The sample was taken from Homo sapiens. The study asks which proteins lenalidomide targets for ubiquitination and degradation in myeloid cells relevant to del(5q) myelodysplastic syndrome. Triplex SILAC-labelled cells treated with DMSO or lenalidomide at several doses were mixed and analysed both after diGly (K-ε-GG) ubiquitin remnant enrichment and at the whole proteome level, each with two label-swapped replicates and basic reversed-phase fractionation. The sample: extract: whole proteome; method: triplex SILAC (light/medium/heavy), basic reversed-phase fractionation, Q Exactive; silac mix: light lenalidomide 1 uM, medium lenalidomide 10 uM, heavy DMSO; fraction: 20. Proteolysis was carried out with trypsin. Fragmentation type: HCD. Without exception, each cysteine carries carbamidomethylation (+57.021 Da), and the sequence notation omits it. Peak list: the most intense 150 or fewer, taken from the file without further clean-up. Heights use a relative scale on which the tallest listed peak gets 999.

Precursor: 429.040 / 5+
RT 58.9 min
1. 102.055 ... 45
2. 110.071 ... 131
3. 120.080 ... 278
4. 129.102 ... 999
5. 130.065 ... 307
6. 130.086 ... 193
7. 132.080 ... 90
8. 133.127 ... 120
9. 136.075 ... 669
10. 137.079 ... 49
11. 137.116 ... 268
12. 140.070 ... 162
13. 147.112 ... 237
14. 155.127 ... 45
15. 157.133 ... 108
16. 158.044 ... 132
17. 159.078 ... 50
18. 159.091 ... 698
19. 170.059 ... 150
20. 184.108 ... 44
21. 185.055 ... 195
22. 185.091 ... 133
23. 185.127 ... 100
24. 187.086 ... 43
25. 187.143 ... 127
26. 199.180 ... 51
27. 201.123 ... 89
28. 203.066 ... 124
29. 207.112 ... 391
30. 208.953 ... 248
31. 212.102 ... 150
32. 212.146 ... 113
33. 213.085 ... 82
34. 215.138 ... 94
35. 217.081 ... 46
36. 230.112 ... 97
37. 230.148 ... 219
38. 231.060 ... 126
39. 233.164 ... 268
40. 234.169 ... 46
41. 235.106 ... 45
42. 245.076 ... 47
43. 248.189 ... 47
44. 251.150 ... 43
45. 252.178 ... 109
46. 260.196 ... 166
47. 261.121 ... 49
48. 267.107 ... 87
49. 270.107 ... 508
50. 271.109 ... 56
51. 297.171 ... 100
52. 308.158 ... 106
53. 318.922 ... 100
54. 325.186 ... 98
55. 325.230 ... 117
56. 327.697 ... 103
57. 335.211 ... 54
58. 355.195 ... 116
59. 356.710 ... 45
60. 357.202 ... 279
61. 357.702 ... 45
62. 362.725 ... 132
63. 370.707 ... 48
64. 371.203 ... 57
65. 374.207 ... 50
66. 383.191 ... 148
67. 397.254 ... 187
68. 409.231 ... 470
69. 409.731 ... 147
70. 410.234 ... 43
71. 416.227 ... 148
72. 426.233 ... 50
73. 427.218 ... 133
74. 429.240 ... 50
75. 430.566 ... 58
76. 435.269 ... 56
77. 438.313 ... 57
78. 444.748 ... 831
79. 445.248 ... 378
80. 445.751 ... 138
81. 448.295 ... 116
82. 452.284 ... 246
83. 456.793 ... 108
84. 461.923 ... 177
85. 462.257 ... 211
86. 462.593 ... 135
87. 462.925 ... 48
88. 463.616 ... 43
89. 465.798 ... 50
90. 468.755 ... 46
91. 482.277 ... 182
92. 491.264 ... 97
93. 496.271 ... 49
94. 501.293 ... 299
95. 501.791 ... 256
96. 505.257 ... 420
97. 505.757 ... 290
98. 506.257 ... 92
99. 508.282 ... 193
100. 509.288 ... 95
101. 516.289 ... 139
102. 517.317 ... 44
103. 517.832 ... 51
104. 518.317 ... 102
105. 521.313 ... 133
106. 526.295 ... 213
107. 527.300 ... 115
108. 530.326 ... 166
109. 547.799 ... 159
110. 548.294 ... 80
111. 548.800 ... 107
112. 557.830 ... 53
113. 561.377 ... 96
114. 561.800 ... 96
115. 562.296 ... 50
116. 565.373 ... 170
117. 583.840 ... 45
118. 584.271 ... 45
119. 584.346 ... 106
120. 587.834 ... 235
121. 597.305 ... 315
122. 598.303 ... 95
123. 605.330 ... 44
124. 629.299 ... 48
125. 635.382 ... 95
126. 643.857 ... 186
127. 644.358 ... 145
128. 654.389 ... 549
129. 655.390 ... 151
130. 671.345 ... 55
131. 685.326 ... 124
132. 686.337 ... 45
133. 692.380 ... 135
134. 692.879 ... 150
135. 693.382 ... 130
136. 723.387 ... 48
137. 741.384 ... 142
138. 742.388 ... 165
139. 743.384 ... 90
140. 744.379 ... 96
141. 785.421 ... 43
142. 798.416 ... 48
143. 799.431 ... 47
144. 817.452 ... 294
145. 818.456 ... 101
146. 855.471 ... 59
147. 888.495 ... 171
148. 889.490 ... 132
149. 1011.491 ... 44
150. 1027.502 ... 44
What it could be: {"QTITKWPGDILAYKEHLK": "very strong"}
Modifications: none
Theoretical neutral mass: 2140.1681 Da
Explained intensity: 60%
Bond coverage: 13 of 17
Protein match: ATP-binding cassette sub-family F member 2 (ABCF2, Q9UG63)
Position in protein: 589-606
Species: Homo sapiens
Observed mass: 2140.164 Da
Order not shown by the fragments: Q1-T2, I3-K5, G8-D9
Peak identities: 102.06 Imm-E; 110.07 Imm-H; 129.10 y(1)-H2O; 130.09 y(1)-NH3; 136.08 Imm-Y; 137.08 Imm-Y isotope; 147.11 y(1); 157.13 int. LA-CO; 159.09 Imm-W; 185.13 int. LA; 187.14 int. TI-CO; 207.11 int. AY-CO; 212.10 b(2)-H2O; 213.09 b(2)-NH3; 215.14 int. TI; 230.11 b(2); 230.15 int. TK; 235.11 int. AY; 251.15 int. HL; 260.20 y(2); 267.11 int. EH; 270.11 int. PGD; 271.11 int. PGD isotope; 325.19 b(3)-H2O; 327.70 y(5) 2+; 370.71 b(6)-H2O 2+; 371.20 b(6)-NH3 2+; 383.19 int. PGDI; 397.25 y(3); 409.23 y(6) 2+; 409.73 y(6) 2+ isotope; 410.23 y(6) 2+ 2nd isotope; 416.23 int. TKW; 426.23 b(4)-H2O; 427.22 b(4)-NH3; 444.75 y(7) 2+; 445.25 y(7) 2+ isotope; 445.75 y(7) 2+ 2nd isotope; 461.92 y(12) 3+; 462.26 y(12) 3+ isotope; 462.59 y(12) 3+ 2nd isotope; 462.93 y(12) 3+ 3rd isotope; 496.27 int. PGDIL; 501.29 y(8) 2+; 501.79 y(8) 2+ isotope; 505.26 b(9)-H2O 2+; 505.76 b(9)-H2O 2+ isotope; 506.26 b(9)-H2O 2+ 2nd isotope; 508.28 y(4)-H2O; 509.29 y(4)-H2O isotope; 526.30 y(4); 527.30 y(4) isotope; 557.83 y(9) 2+; 561.80 b(10)-H2O 2+; 562.30 b(10)-H2O 2+ isotope; 643.86 y(11) 2+; 644.36 y(11) 2+ isotope; 654.39 y(5); 655.39 y(5) isotope; 692.38 y(12) 2+; 692.88 y(12) 2+ isotope; 693.38 y(12) 2+ 2nd isotope; 741.38 b(6)-NH3; 785.42 y(13) 2+; 817.45 y(6); 818.46 y(6) isotope; 855.47 b(7); 888.50 y(7); 1027.50 b(9)